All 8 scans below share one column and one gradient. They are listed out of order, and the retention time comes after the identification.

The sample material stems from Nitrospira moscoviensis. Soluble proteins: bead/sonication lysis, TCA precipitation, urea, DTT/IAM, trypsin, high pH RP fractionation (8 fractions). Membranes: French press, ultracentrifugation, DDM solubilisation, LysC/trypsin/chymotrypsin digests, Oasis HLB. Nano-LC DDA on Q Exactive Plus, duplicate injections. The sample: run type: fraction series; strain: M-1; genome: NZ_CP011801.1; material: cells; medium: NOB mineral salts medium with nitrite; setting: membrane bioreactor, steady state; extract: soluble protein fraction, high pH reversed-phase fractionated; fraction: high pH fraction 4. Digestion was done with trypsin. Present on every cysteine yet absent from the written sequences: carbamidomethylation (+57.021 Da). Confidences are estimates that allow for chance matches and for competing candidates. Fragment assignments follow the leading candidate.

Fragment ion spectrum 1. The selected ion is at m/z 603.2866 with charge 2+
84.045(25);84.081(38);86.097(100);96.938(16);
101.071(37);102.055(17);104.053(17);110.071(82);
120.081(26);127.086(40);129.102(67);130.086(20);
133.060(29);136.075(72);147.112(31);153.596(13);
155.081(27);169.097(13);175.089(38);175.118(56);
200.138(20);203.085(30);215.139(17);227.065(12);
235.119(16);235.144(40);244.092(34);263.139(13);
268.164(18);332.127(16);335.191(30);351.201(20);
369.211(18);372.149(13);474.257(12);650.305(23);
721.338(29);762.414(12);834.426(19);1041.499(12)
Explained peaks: y1 = 175.12; y5 = 650.31; y6 = 721.34; y7 = 834.43; b2 = 244.09; b3 = 372.15; b2-NH3 = 227.07; imm Q-NH3 = 84.05; imm L/I = 86.10; imm Q = 101.07; imm F = 120.08
Potential peptides:
1) DQQLACAPFR (confident)
RT (min): 43.6

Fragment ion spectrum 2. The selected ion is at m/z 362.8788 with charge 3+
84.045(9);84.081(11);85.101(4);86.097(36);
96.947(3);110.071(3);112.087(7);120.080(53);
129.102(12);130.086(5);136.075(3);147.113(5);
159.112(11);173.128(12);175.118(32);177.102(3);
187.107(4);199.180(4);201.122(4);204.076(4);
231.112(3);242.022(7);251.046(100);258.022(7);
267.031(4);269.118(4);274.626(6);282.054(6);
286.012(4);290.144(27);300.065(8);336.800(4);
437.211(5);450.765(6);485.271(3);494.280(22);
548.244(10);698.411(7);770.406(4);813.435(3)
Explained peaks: y1 = 175.12; y2 = 290.14; y7²⁺ = 450.77; y8²⁺ = 494.28; b2 = 187.11; y6-NH3 = 770.41; y8-H2O²⁺ = 485.27; a2 = 159.11; imm L/I = 86.10; imm R-NH3 = 112.09
Potential peptides:
1) VSLLIRDDR (confident)
RT (min): 32.7

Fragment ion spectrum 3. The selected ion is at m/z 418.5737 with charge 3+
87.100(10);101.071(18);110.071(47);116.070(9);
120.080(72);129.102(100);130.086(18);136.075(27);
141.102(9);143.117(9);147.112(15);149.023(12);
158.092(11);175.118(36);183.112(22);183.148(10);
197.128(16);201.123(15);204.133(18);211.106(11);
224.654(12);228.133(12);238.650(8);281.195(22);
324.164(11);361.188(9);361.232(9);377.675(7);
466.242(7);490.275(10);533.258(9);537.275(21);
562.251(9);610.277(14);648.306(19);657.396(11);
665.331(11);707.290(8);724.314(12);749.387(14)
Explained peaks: y1 = 175.12; y3 = 466.24; y4 = 537.28; y5 = 665.33; b4²⁺ = 238.65; y1-NH3 = 158.09; y5-NH3 = 648.31; b3-H2O = 361.23; imm Q = 101.07; imm H = 110.07; imm Y = 136.08
Potential peptides:
1) HKLPLQAQYR (confident)
RT (min): 22.6

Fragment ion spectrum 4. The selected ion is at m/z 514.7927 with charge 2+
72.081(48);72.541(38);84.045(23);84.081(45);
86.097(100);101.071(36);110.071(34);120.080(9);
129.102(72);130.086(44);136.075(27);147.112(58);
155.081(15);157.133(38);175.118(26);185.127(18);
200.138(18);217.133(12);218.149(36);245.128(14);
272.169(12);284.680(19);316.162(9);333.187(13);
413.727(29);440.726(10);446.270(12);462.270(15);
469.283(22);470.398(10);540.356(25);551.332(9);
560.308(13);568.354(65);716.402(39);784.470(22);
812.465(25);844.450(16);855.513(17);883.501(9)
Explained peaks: y1 = 175.12; y3 = 333.19; y4 = 446.27; y5 = 560.31; y7 = 716.40; y8 = 844.45; b2 = 185.13; y3-NH3 = 316.16; y8-H2O²⁺ = 413.73; a2 = 157.13; imm V = 72.08; imm Q-NH3 = 84.05; imm L/I = 86.10; imm Q = 101.07
Potential peptides:
1) LAQGVNLGTR (confident)
RT (min): 28.0

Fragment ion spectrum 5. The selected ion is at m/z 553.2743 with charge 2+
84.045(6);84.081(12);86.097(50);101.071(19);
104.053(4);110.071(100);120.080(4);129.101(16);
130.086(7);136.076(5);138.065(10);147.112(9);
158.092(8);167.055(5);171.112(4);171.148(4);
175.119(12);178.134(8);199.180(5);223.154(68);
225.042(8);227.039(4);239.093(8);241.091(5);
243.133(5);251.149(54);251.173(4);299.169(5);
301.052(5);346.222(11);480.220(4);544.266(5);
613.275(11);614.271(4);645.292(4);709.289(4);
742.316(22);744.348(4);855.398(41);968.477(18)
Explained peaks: y1 = 175.12; y5 = 613.28; y6 = 742.32; y7 = 855.40; y8 = 968.48; b2 = 251.15; y1-NH3 = 158.09; b3-H2O = 346.22; a2 = 223.15; p-H2O²⁺ = 544.27; IE internal = 243.13; imm E-H2O = 84.05; imm L/I = 86.10; imm M = 104.05; imm H = 110.07; imm Y = 136.08
Potential peptides:
1) HLIESYMGR (confident)
RT (min): 34.2

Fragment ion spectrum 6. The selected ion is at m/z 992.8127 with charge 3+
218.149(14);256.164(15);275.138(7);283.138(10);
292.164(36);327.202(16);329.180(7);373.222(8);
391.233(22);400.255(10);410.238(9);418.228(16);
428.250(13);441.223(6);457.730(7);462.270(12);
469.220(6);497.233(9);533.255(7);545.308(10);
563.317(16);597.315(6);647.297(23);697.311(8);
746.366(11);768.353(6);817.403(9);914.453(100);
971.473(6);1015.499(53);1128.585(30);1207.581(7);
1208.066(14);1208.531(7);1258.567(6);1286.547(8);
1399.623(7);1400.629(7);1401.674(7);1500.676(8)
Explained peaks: y2 = 218.15; y4 = 418.23; y5 = 533.26; y6 = 647.30; y7 = 746.37; y8 = 817.40; y9 = 914.45; y9²⁺ = 457.73; y10 = 1015.50; y11 = 1128.59; b2 = 292.16; b3 = 391.23; b4 = 462.27; b5 = 563.32; y3-H2O = 329.18; b2-NH3 = 275.14; b3-H2O = 373.22; b5-H2O = 545.31; PAN internal = 283.14; KVAT internal = 400.26; PANW internal = 469.22; PAVND internal = 497.23; PANWK internal = 597.32
Potential peptides:
1) YKVATPANWKDGEDCIITPAVNDAEAK (confident)
RT (min): 65.1

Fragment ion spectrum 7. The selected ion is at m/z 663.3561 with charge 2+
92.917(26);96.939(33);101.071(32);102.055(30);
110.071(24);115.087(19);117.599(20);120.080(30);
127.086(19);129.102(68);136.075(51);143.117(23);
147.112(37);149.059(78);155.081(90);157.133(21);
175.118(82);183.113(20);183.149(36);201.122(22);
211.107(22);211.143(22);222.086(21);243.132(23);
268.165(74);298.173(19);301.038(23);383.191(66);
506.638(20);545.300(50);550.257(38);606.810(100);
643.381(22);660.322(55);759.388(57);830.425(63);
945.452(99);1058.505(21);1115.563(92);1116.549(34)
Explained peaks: y1 = 175.12; y5 = 545.30; y6 = 660.32; y7 = 759.39; y8 = 830.43; y9 = 945.45; y11 = 1115.56; y12²⁺ = 606.81; b2 = 211.14; b3 = 268.17; a2 = 183.15; PG-CO internal = 127.09; PG internal = 155.08; PGLD internal = 383.19; imm E = 102.06
Potential peptides:
1) IPGLDAVDEAIGR (confident)
RT (min): 77.2

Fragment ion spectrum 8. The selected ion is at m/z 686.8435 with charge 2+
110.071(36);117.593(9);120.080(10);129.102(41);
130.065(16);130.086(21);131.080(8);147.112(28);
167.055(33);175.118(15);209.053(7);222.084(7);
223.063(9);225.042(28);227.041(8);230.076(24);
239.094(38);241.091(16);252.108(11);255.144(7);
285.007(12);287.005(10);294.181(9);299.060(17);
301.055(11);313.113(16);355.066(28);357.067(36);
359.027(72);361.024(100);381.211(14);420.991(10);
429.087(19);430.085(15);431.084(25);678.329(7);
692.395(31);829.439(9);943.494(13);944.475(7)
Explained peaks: y1 = 147.11; y2 = 294.18; y3 = 381.21; y6 = 692.40; y8 = 943.49; b2 = 230.08; y1-H2O = 129.10; y1-NH3 = 130.09; b3-H2O = 313.11; p-NH3²⁺ = 678.33; imm H = 110.07; imm F = 120.08
Potential peptides:
1) NDTVNHPTLSFK (confident)
RT (min): 34.7